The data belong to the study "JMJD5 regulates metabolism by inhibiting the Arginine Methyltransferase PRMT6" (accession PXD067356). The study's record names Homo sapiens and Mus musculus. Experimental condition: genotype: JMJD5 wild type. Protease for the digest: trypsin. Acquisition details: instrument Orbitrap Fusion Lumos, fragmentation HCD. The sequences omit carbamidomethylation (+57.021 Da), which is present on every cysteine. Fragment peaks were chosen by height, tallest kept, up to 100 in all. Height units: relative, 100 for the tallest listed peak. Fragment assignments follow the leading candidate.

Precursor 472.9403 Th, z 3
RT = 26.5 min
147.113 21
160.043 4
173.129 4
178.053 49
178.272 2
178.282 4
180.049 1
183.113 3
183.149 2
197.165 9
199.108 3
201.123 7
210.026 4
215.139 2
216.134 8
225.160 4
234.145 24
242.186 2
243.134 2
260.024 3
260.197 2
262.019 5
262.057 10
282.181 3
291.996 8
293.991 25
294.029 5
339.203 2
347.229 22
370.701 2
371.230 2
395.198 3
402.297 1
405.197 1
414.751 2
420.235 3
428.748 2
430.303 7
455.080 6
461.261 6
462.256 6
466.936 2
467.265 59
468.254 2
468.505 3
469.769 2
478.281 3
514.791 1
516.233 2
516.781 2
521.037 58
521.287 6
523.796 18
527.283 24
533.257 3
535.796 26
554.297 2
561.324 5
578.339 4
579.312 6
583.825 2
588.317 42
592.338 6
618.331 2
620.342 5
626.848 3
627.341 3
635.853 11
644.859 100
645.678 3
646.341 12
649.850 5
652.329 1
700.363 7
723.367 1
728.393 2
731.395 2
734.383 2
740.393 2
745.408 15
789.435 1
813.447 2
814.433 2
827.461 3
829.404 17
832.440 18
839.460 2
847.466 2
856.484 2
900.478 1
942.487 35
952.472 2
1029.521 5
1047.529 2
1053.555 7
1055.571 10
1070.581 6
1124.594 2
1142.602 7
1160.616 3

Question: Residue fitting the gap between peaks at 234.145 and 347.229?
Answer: A residue mass of 113.084, that of leucine or isoleucine (L/I), matches the observed gap of 113.084.

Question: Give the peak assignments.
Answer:
147.113 → y1 +K
234.145 → y2 +S
347.229 → y3 +L
462.256 → y4 +D
561.324 → y5 +V
789.435 → y7 +EV
523.796 → y9 2+ +TR
588.317 → y10 2+ +E
644.859 → y11 2+ +L
242.186 → b2 +KL
371.230 → b3 +E
856.484 → b7
428.748 → b7 2+
478.281 → b8 2+ +V
1070.581 → b9 +D
535.796 → b9 2+
592.338 → b10 2+ +L
635.853 → b11 2+ +S
216.134 → y2-H2O
514.791 → y9-H2O 2+
579.312 → y10-H2O 2+
225.160 → b2-NH3
740.393 → b6-NH3
370.701 → b6-NH3 2+
839.460 → b7-NH3
420.235 → b7-NH3 2+
469.769 → b8-NH3 2+
1053.555 → b9-NH3
527.283 → b9-NH3 2+
583.825 → b10-NH3 2+
626.848 → b11-H2O 2+
627.341 → b11-NH3 2+
466.936 → precursor-H2O 3+
467.265 → precursor-NH3 3+
173.129 → int(LS-CO)
183.113 → int(LS-H2O)
201.123 → int(LS)
215.139 → int(LE-CO)
243.134 → int(LE)

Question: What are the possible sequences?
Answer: {"KLETREVVDLSK": "99%"}

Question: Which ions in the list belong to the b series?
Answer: b2, b3, b7, b8, b9, b10 and b11.

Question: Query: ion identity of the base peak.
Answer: m/z 644.859 represents y11 2+, namely the last 11 residues (LETREVVDLSK), charge 2+.

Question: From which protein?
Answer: Uveal autoantigen with coiled-coil domains and ankyrin repeats (UACA, Q9BZF9, Homo sapiens), residues 1217 to 1228.

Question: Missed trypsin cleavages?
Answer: 2 in total, after K1 and R5.